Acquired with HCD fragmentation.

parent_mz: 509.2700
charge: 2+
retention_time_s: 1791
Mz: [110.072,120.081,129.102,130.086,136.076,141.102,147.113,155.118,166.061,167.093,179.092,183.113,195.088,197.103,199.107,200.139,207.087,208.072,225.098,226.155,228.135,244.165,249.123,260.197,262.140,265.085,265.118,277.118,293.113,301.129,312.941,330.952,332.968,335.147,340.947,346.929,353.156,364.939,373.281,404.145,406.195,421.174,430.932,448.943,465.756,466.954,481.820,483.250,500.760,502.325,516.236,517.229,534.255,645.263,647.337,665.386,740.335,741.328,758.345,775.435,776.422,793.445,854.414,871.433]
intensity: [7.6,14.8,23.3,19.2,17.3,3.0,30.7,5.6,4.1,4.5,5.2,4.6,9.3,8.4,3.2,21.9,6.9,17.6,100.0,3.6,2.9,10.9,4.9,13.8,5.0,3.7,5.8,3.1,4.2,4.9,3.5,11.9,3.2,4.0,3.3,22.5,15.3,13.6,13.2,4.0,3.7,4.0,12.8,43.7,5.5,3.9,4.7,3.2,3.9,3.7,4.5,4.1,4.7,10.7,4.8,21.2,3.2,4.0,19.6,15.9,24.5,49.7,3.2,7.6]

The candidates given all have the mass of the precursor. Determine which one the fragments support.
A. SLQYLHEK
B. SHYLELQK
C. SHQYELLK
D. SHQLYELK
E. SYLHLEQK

Final answer: C, SHQYELLK. How many b and y ions does each candidate match? 3 for A, 5 for B, 12 for C, 9 for D and 3 for E.

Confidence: 99%
Identified fragments: 147.113: y1, 260.197: y2, 373.281: y3, 502.325: y4, 665.386: y5, 793.445: y6, 465.756: y7 2+, 225.098: b2, 353.156: b3, 645.263: b5, 758.345: b6, 871.433: b7, 129.102: y1-H2O, 130.086: y1-NH3, 775.435: y6-H2O, 776.422: y6-NH3, 207.087: b2-H2O, 335.147: b3-H2O, 740.335: b6-H2O, 197.103: a2, 500.760: precursor-NH3 2+, 265.118: int(YE-CO), 293.113: int(YE), 406.195: int(YEL), 421.174: int(QYE), 534.255: int(QYEL), 110.072: imm(H), 136.076: imm(Y)